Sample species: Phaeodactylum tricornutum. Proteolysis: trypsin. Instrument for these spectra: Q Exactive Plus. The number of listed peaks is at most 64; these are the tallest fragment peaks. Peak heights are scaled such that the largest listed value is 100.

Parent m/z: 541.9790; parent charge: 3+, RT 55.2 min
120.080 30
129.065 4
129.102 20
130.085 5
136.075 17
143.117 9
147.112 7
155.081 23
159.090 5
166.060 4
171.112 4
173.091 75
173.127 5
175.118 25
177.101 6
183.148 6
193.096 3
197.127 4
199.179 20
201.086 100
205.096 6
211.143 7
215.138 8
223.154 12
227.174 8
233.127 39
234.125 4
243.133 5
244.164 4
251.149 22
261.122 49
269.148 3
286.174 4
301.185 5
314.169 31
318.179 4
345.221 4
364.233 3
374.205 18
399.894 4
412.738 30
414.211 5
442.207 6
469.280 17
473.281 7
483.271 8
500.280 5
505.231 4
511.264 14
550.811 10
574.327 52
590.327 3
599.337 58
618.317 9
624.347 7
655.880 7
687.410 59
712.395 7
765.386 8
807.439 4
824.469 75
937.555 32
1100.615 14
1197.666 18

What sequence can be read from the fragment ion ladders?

Precursor m/z 541.9790 at 3+ works out to 1622.915 Da neutral mass.

y-ion ladder, read starting at the C-terminus, from H2O plus a proton (19.018):
y1 175.118: +156.100 = R
y3 345.221: +170.103 = possibly A + V, or G + L/I
y4 473.281: +128.060 = Q
y5 574.327: +101.046 = T
y6 687.410: +113.083 = L/I
y7 824.469: +137.059 = H
y8 937.555: +113.086 = L/I
y9 1100.615: +163.060 = Y
y10 1197.666: +97.051 = P
Taking the last y ion from MH+ leaves 426.26 = residues left unassigned

From the N-terminus, the b series, with one proton (1.007) as its origin:
b2 201.086: +200.079 = possibly A + E
b3 314.169: +113.083 = L/I

b 314.169 plus y 1197.666 differs from the neutral mass plus two protons by 113.09 = L/I

Together the steps give (200.079 Da)LLPYLHLTQ(170.103 Da)R, with each open stretch written as its mass. L stands for leucine or isoleucine, which have the same mass.

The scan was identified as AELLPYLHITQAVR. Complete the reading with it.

The gap of 200.079 is AE, calculated 200.080.
The gap of 170.103 is AV, calculated 170.106.
Whole peptide: calculated 1622.914 Da, measured 1622.915.

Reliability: very strong
Marked peaks:
  136.075 immonium Y
  143.117 internal-AV-CO
  171.112 internal-AV
  173.091 a2
  175.118 y1
  183.148 internal-LP-CO
  197.127 internal-IT-H2O
  199.179 internal-LL-CO
  201.086 b2
  211.143 internal-LP
  215.138 internal-IT
  223.154 internal-LH-CO
  227.174 internal-LL
  233.127 internal-PY-CO
  243.133 internal-EL
  251.149 internal-LH
  261.122 internal-PY
  286.174 a3
  314.169 b3
  345.221 y3
  364.233 internal-LHI
  374.205 internal-LPY
  412.738 y7++
  414.211 internal-YLH
  469.280 y8++
  473.281 y4
  511.264 internal-PYLH
  550.811 y9++
  574.327 y5
  590.327 y10-H2O++
  599.337 y10++
  624.347 internal-PYLHI
  655.880 y11++
  687.410 y6
  807.439 y7-NH3
  824.469 y7
  937.555 y8
  1100.615 y9
  1197.666 y10